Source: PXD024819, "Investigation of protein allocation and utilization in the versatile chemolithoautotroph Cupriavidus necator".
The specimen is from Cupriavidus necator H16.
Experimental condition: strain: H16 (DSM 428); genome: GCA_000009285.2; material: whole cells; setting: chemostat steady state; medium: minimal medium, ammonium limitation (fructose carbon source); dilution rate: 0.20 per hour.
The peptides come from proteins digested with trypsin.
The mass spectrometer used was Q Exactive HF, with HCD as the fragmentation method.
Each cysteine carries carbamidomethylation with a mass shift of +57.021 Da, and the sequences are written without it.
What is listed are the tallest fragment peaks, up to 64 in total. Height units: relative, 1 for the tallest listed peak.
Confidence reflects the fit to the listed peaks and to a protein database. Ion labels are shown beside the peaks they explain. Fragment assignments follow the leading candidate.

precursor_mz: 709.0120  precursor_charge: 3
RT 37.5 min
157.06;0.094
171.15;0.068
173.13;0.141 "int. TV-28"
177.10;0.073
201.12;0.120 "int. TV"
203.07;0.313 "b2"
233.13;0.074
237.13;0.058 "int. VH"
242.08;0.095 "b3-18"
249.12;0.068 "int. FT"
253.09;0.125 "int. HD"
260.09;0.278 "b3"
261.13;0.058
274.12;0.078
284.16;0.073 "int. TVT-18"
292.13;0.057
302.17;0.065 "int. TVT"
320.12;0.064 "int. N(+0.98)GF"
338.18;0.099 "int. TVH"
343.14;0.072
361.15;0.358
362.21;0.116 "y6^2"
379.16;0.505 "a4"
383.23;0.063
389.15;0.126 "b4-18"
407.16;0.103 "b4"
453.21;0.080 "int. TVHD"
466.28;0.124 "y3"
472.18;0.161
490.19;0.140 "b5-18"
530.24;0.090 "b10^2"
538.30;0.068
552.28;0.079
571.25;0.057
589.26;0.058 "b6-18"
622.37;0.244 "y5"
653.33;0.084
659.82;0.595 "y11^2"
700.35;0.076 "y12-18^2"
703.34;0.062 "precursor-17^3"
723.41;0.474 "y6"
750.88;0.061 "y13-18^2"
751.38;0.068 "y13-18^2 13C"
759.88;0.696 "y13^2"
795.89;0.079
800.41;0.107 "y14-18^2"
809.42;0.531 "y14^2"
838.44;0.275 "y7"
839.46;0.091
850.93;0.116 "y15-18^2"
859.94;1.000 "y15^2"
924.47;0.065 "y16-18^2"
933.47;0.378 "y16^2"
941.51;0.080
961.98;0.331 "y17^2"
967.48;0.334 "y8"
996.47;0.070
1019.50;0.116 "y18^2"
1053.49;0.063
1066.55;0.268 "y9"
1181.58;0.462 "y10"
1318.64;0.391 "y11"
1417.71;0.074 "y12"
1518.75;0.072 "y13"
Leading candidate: SN(+0.98)GFTVTVHDVEDTGVYRK (confidence 0.98)
Formula: C92H141N25O33
Precursor error: +0.9 ppm
Intensity explained: 84%
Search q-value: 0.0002
Neutral mass: 2124.014 Da
Stretches of unproven order: G15-V16, Y17-K19